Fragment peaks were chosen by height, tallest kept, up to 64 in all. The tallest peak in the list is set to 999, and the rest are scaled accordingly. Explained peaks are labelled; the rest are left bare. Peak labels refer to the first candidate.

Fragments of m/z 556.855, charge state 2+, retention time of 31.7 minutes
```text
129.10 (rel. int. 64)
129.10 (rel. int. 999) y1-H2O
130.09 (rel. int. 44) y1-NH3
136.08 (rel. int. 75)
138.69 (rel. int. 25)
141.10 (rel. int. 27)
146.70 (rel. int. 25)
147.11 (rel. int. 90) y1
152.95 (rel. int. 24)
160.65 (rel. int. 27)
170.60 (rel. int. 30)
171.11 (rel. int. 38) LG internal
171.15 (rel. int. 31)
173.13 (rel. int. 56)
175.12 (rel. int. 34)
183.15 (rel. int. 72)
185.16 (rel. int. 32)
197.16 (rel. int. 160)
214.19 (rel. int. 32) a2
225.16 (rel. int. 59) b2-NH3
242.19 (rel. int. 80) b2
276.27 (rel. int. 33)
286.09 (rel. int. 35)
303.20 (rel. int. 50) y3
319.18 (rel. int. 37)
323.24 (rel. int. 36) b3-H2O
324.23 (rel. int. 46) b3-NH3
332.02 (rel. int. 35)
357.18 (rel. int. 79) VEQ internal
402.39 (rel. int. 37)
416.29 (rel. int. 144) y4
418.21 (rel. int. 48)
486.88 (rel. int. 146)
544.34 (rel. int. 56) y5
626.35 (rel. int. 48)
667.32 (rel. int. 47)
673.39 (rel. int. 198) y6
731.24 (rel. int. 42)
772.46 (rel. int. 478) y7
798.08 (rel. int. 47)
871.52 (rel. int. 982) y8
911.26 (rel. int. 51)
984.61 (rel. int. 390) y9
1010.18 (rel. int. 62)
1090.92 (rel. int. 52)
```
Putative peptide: KIVVEQLGVK (prob. 0.99)
Formula: C51H93N13O14
Intensity explained: 73%
Bond coverage: 8 of 9
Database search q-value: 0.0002
Precursor neutral mass: 1111.695 Da
Order taken from the database: G8-V9

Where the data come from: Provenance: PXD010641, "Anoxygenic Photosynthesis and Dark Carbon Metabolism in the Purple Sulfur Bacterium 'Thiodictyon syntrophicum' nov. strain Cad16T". Origin (species): Candidatus Thiodictyon syntrophicum str. Cad16. Conditions of this sample: strain: Cad16T; genome: GCA_002813775.1; material: cells from in situ dialysis bag culture; medium: autotrophic Pfennig's medium II; setting: Lake Cadagno chemocline, in situ. enzyme=trypsin. Spectra were acquired by HCD fragmentation; the instrument was Q Exactive.